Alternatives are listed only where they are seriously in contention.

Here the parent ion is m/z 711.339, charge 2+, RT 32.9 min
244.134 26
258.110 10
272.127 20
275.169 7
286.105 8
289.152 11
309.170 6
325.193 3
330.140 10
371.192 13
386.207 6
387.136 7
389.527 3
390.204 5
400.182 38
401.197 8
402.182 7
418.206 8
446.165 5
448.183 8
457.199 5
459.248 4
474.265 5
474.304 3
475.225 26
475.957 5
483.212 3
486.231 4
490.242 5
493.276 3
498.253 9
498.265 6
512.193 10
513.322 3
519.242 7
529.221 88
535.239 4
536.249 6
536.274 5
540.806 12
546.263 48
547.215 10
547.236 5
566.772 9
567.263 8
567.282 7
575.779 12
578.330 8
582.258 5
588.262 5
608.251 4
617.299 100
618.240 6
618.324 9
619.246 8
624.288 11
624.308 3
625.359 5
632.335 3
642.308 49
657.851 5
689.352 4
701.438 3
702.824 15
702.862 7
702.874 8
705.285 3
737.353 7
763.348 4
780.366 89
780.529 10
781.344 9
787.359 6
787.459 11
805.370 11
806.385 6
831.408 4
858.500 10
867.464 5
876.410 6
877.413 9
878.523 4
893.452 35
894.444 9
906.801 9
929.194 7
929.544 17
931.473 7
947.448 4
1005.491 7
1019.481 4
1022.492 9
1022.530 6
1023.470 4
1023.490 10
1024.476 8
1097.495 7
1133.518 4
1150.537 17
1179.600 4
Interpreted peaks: y3 418.206 | y4 475.225 | y5 546.263 | y6 617.299 | y7 780.366 | y8 893.452 | y9 1022.492 | y10 1150.537 | y10++ 575.779 | b2 272.127 | b3 400.182 | b4 529.221 | b5 642.308 | b6 805.370 | b7 876.410 | b8 947.448 | b10 1133.518 | y7-NH3 763.348 | y10-H2O++ 566.772 | y10-NH3++ 567.263 | b4-NH3 512.193 | b5-H2O 624.308 | b6-H2O 787.359 | a2 244.134 | precursor-NH3++ 702.824 | QE internal 258.110 | QEL internal 371.192 | y9 M+1 1023.490
Suggested sequence: (+57.02)-DVQELYAAGENR
Confidence: fair, 70%

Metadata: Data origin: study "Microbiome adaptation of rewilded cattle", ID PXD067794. The origin of the sample is Bos taurus. Microbial cells washed off faeces with tert-butanol/Tween buffer, bead-beaten in SDS lysis buffer, cleaned by SDS-PAGE, in-gel trypsin digestion; nano-LC-MS/MS on a timsTOF Pro. Conditions of this sample: material: feces; setting: rewilded free-ranging herd, forest and coastal foraging; extract: microbial cell protein, in-gel tryptic digest. Proteins were proteolysed with trypsin. Analysis was carried out on timsTOF Pro.